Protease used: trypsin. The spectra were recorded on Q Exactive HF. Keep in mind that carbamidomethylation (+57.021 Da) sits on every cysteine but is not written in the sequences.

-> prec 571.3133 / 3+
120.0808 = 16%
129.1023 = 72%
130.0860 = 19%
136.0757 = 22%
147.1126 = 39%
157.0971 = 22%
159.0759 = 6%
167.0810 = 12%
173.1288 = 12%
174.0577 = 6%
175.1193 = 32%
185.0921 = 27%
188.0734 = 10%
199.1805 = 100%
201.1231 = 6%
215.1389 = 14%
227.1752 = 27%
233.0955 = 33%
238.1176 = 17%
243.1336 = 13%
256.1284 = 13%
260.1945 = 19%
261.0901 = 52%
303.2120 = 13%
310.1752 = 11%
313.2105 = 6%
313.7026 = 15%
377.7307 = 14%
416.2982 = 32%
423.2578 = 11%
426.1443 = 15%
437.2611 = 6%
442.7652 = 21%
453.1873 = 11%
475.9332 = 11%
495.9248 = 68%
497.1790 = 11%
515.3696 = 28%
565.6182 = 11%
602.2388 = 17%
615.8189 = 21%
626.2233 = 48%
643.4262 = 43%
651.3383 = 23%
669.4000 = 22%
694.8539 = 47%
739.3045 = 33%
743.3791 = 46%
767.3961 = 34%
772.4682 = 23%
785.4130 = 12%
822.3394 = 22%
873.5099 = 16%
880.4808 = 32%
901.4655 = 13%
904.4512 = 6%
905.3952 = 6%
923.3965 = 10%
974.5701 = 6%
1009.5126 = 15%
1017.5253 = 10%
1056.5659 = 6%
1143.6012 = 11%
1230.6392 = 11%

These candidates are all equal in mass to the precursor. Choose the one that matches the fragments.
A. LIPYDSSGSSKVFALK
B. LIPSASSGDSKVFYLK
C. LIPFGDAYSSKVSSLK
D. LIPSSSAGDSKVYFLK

The peptide is LIPSASSGDSKVFYLK (B). Count of matched b and y ions: 5 for A, 13 for B, 5 for C and 9 for D.

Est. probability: 0.99
Peak assignments:
120.0808  imm F
129.1023  y1-H2O
130.0860  y1-NH3
136.0757  imm Y
147.1126  y1
199.1805  a2
227.1752  b2
238.1176  internal-PSA-H2O
256.1284  internal-PSA
260.1945  y2
423.2578  y3
442.7652  y7²⁺
495.9248  y14³⁺
615.8189  y11²⁺
651.3383  y12²⁺
669.4000  y5
694.8539  y13²⁺
743.3791  y14²⁺
1056.5659  y9
1143.6012  y10
1230.6392  y11